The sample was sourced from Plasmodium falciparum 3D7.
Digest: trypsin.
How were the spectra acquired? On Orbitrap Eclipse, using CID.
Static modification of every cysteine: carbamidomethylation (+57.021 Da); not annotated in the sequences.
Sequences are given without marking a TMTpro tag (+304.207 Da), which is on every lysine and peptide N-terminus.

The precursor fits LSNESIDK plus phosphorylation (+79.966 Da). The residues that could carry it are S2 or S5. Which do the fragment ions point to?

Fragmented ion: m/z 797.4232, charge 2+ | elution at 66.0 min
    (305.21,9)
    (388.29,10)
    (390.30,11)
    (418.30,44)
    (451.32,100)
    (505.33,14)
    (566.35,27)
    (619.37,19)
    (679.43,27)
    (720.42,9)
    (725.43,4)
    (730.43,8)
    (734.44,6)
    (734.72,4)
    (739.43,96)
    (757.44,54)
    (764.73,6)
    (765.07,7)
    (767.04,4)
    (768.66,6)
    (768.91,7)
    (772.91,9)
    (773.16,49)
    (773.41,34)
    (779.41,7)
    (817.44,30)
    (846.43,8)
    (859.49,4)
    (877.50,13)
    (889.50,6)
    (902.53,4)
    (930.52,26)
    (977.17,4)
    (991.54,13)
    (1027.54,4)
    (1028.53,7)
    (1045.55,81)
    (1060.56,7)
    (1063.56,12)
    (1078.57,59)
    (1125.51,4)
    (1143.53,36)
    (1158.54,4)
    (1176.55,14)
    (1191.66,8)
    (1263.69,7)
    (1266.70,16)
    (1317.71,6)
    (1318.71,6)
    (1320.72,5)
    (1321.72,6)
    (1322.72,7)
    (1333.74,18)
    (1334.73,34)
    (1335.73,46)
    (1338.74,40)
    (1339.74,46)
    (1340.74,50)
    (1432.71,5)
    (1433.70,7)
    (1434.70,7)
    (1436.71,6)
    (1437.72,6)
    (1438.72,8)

S5 is the site: LSNES[Phospho]IDK. The fragment evidence, b2 at 505.33, b3 at 619.37 and y4 at 846.43, agrees with S5 but not with S2.

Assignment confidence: secure, 99%
What each peak is: y1 at 451.32 | y2 at 566.35 | y3 at 679.43 | y4 at 846.43 | y7 at 1176.55 | b1 at 418.30 | b2 at 505.33 | b3 at 619.37 | b7 at 1143.53 | y5-H3PO4 at 877.50 | y6-H3PO4 at 991.54 | y7-H3PO4 at 1078.57 | y7-H2O at 1158.54 | b5-H3PO4 at 817.44 | b6-H3PO4 at 930.52 | b7-H3PO4 at 1045.55 | b7-H2O at 1125.51 | a1 at 390.30 | whole tag at 305.21